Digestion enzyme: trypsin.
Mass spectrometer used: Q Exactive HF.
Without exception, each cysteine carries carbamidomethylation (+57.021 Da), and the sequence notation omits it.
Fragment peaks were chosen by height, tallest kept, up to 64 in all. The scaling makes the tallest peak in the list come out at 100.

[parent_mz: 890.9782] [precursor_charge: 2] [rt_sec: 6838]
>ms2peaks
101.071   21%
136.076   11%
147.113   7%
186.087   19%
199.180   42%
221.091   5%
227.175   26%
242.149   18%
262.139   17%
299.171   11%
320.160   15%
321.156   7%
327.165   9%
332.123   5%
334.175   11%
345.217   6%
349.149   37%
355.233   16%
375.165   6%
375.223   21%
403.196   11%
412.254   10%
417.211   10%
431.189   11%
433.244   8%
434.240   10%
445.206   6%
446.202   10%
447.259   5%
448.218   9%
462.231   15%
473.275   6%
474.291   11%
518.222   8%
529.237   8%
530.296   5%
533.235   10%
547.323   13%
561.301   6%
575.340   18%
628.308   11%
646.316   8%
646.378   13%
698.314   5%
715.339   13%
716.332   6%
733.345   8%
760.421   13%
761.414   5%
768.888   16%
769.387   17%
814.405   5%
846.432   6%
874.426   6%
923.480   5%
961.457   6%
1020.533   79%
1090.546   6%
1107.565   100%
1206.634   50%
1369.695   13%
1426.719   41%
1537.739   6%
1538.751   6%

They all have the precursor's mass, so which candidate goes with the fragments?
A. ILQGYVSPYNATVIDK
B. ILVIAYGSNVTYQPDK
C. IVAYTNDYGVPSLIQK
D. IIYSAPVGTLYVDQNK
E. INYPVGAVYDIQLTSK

A
Number of matched b and y ions: 16 for A, 3 for B, 2 for C, 2 for D and 1 for E.

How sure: 99%
Fragment assignments:
* 101.071 = imm. Q
* 136.076 = imm. Y
* 147.113 = y1
* 186.087 = int QG
* 199.180 = a2
* 221.091 = int GY
* 227.175 = b2
* 242.149 = int LQ
* 262.139 = y2
* 299.171 = int LQG
* 320.160 = int GYV
* 349.149 = int QGY
* 355.233 = b3
* 375.165 = int PYN
* 375.223 = y3
* 412.254 = b4
* 446.202 = int PYNA
* 448.218 = int QGYV
* 462.231 = int LQGY
* 474.291 = y4
* 575.340 = y5
* 646.316 = int PYNATV
* 646.378 = y6
* 760.421 = y7
* 761.414 = b7
* 768.888 = y14-18(2+)
* 769.387 = y14-18(2+) 13C
* 923.480 = y8
* 1020.533 = y9
* 1090.546 = y10-17
* 1107.565 = y10
* 1369.695 = y12
* 1426.719 = y13
* 1537.739 = y14-17
* 1538.751 = y14-17 13C